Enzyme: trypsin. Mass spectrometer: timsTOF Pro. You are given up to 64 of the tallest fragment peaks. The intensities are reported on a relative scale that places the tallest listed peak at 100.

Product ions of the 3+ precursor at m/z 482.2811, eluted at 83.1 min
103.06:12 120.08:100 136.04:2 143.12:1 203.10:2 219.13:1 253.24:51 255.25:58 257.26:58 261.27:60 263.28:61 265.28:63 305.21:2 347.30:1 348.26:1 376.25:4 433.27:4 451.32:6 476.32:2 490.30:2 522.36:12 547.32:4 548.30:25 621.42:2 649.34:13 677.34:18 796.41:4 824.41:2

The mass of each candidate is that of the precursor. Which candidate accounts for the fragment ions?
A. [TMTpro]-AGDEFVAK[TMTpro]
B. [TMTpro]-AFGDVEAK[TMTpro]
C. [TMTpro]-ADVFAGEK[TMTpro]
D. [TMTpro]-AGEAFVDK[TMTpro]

Answer: A

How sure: 99%
Peak assignments:
120.08 → imm(F)
305.21 → whole tag
348.26 → a1
376.25 → b1
433.27 → b2
451.32 → y1
522.36 → y2
548.30 → b3
621.42 → y3
649.34 → a4
677.34 → b4
796.41 → a5
824.41 → b5